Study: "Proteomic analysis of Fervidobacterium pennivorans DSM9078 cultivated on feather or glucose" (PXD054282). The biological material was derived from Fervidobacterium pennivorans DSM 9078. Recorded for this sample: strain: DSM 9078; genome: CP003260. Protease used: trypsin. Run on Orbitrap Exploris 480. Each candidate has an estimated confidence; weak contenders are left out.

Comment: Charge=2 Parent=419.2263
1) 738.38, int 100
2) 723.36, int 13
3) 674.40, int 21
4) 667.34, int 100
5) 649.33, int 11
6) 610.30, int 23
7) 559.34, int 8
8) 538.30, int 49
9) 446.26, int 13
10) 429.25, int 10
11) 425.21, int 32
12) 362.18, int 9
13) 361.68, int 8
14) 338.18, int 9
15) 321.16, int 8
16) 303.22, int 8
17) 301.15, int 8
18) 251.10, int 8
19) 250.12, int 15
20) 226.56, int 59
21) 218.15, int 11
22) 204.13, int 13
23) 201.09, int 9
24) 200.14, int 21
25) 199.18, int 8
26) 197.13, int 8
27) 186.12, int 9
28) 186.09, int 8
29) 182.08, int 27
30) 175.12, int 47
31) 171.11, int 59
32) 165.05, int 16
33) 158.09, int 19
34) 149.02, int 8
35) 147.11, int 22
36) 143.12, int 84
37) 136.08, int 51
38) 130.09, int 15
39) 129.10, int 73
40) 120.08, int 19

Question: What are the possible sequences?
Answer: VAELSYR - near certain, 99%

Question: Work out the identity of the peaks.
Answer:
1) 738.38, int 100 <y6>
2) 723.36, int 13 <?>
3) 674.40, int 21 <?>
4) 667.34, int 100 <y5>
5) 649.33, int 11 <y5-H2O>
6) 610.30, int 23 <?>
7) 559.34, int 8 <?>
8) 538.30, int 49 <y4>
9) 446.26, int 13 <?>
10) 429.25, int 10 <?>
11) 425.21, int 32 <y3>
12) 362.18, int 9 <?>
13) 361.68, int 8 <?>
14) 338.18, int 9 <y2>
15) 321.16, int 8 <y2-NH3>
16) 303.22, int 8 <?>
17) 301.15, int 8 <?>
18) 251.10, int 8 <internal SY>
19) 250.12, int 15 <?>
20) 226.56, int 59 <?>
21) 218.15, int 11 <?>
22) 204.13, int 13 <?>
23) 201.09, int 9 <internal AE>
24) 200.14, int 21 <?>
25) 199.18, int 8 <?>
26) 197.13, int 8 <?>
27) 186.12, int 9 <?>
28) 186.09, int 8 <?>
29) 182.08, int 27 <?>
30) 175.12, int 47 <y1>
31) 171.11, int 59 <b2>
32) 165.05, int 16 <?>
33) 158.09, int 19 <y1-NH3>
34) 149.02, int 8 <?>
35) 147.11, int 22 <?>
36) 143.12, int 84 <a2>
37) 136.08, int 51 <immonium Y>
38) 130.09, int 15 <?>
39) 129.10, int 73 <?>
40) 120.08, int 19 <?>